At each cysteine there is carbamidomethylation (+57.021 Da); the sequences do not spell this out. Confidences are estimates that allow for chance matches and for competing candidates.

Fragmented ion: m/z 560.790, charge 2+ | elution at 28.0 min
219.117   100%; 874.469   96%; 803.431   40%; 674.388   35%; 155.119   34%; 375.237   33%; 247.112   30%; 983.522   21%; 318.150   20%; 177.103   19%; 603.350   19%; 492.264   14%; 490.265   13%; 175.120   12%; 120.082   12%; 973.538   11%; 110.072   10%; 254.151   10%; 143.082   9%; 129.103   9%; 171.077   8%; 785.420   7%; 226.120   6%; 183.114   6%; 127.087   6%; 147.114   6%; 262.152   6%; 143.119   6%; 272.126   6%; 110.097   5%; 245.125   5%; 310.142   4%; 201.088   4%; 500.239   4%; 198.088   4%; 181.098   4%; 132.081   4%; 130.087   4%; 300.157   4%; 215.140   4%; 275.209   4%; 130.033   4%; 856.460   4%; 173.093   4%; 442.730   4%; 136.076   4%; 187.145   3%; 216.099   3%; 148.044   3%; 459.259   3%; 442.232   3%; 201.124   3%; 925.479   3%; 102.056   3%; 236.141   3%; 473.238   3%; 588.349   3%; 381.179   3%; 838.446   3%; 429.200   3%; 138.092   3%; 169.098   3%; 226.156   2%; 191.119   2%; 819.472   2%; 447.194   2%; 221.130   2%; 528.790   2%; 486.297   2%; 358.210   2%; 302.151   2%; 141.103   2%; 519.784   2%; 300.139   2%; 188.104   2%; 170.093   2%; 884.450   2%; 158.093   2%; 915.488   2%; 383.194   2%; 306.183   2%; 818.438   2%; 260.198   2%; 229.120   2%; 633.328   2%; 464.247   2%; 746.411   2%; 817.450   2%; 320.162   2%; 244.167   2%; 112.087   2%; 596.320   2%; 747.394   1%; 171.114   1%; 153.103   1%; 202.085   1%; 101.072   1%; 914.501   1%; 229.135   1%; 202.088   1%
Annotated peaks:
102.056,Imm-E
112.087,Imm-R-NH3
143.119,internal VA-CO
158.093,y1-NH3
171.114,internal VA
173.093,internal AE-CO
175.120,y1
183.114,b2-CH4SO
201.088,internal AE
201.124,internal IS
219.117,a2
229.120,internal LD
245.125,y2-NH3
247.112,b2
254.151,b3-CH4SO
262.152,y2
272.126,internal AEA
300.139,b3-H2O
300.157,internal VAE
318.150,b3
358.210,y3-NH3
375.237,y3
383.194,b4-CH4SO
429.200,internal EALD
447.194,b4
473.238,y4-NH3
490.265,y4
528.790,p-CH4SO^2
603.350,y5
674.388,y6
785.420,y7-H2O
803.431,y7
856.460,y8-H2O
874.469,y8
973.538,y9
Plausible peptides:
1. M(ox)VAEALDISR (prob. 0.99)
Modified residues: oxidation on M1
Monoisotopic mass: 1119.5594 Da
Matched intensity: 63%
Backbone bonds with an ion: 9 of 9
Protein: Succinate--CoA ligase [GDP-forming] subunit beta, mitochondrial (SUCLG2, Q96I99)
Protein's organism: Homo sapiens

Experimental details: Sample: Homo sapiens. Sample conditions: clinical group: histologically normal; time: adult; material: liver; extract: basic reversed-phase peptide fractionation; method: basic reversed-phase fractionation, LTQ Orbitrap Velos; fraction: 08. Ions fragmented via HCD.